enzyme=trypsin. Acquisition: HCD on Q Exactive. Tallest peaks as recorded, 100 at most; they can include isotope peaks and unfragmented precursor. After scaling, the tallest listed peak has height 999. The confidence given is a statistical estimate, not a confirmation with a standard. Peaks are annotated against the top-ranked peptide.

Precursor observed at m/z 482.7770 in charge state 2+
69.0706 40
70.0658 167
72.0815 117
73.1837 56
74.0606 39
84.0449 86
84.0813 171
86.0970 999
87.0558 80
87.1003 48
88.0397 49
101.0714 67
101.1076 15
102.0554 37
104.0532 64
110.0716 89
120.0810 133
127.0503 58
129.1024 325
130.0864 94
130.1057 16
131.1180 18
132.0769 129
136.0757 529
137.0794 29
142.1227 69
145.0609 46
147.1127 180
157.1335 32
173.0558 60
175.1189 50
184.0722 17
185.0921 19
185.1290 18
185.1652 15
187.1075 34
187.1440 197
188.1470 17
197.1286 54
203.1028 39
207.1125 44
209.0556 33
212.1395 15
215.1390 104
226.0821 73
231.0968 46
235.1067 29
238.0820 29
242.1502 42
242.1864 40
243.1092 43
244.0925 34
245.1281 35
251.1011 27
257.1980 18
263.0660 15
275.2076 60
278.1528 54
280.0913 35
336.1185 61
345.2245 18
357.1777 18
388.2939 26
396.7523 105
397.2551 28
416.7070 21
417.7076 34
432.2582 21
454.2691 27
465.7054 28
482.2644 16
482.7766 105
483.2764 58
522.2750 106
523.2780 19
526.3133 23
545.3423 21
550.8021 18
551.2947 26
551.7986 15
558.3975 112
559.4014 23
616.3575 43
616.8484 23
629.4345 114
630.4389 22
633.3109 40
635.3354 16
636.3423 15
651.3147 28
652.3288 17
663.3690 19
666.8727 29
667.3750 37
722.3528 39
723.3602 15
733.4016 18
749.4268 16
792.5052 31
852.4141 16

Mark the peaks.
y1 +K (147.1127), y2 +K (275.2076), y3 +L (388.2939), y5 +GL (558.3975), y6 +A (629.4345), y7 +Y (792.5052), y7(2+) (396.7523), y8(2+) +D (454.2691), b2 +GD (173.0558), b3 +Y (336.1185), y1-H2O (129.1024), y1-NH3 (130.0864), y2-H2O (257.1980), a2 (145.0609), prec(2+) (482.7766), int(AGL) (242.1502), Imm-K-NH3 (84.0813), Imm-L/I (86.0970), Imm-D (88.0397), Imm-K (101.1076), Imm-Y (136.0757), Imm-L/I M+1 (87.1003), y1-H2O M+1 (130.1057), Imm-Y M+1 (137.0794), y7(2+) M+1 (397.2551), prec(2+) M+1 (483.2764), y5 M+1 (559.4014), y6 M+1 (630.4389)

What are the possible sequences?
GDYAGLLKK
Confidence: 99%

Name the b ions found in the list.
b2 and b3.